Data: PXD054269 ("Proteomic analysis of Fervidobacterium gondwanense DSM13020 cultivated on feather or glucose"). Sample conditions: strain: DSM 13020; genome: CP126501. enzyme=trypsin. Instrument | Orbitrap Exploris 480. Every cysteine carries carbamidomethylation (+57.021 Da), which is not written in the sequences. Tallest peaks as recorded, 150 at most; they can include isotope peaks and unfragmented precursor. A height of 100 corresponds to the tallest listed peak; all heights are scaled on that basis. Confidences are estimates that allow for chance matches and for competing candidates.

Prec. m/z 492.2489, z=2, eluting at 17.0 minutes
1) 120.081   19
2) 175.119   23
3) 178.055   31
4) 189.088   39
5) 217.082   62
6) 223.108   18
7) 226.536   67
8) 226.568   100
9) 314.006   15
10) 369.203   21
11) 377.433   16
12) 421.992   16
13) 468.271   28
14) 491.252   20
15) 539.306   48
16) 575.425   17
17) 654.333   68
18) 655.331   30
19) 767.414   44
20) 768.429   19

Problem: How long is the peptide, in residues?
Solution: It contains 9 residues.

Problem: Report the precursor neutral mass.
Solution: Subtract 1.00728 from the m/z and multiply the result by 2: 982.483 Da.

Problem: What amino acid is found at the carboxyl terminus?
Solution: R, that is, arginine.

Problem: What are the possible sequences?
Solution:
* SEIDAVGHR - near certain

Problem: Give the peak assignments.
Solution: 175.12 (y1) | 189.09 (a2) | 217.08 (b2) | 369.20 (y3) | 468.27 (y4) | 539.31 (y5) | 654.33 (y6) | 655.33 (y6 13C) | 767.41 (y7)

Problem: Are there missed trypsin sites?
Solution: No.

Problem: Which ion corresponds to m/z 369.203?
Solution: Assignment for m/z 369.203: y3, i.e. the last 3 residues (GHR), charge 1+.